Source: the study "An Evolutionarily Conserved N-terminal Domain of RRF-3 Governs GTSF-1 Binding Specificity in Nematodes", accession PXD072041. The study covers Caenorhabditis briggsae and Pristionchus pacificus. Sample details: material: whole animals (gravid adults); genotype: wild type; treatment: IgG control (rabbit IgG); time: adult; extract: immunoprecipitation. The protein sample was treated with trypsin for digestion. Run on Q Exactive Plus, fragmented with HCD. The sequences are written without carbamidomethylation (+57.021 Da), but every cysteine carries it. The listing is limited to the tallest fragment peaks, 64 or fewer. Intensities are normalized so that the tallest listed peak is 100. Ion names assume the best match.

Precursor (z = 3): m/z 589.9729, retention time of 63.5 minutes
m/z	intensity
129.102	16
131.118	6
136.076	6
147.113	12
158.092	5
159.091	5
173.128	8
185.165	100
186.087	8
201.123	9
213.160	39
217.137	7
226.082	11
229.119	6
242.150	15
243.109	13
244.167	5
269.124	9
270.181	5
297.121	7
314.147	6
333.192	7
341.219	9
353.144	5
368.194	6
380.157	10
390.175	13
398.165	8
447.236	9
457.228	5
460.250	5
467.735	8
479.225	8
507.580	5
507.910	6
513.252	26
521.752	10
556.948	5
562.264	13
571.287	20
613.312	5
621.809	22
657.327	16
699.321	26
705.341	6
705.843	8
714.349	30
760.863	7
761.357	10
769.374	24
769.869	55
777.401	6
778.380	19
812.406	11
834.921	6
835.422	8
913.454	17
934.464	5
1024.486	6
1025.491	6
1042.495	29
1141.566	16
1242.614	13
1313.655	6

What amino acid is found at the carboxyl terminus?
Lysine (K).

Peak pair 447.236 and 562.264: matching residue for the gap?
Observed 115.028, residue mass 115.027, matched to aspartate (D).

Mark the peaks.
{"147.113": "y1", "333.192": "y2", "447.236": "y3", "562.264": "y4", "699.321": "y5", "812.406": "y6", "913.454": "y7", "457.228": "y7^2", "1042.495": "y8", "521.752": "y8^2", "1141.566": "y9", "571.287": "y9^2", "1242.614": "y10", "621.809": "y10^2", "1313.655": "y11", "657.327": "y11^2", "714.349": "y12^2", "778.380": "y13^2", "834.921": "y14^2", "556.948": "y14^3", "213.160": "b2", "341.219": "b3", "129.102": "y1-H2O", "1024.486": "y8-H2O", "705.341": "y12-H2O^2", "705.843": "y12-NH3^2", "769.374": "y13-H2O^2", "769.869": "y13-NH3^2", "185.165": "a2", "158.092": "NA-CO internal", "173.128": "TV-CO internal", "186.087": "NA internal", "201.123": "TV internal", "229.119": "VE internal", "242.150": "LQ internal", "243.109": "QN internal", "314.147": "QNA internal", "159.091": "immonium W", "835.422": "y14^2 isotope", "1025.491": "y8-H2O isotope"}

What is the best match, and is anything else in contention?
VLQNATVETIHDNWK [secure]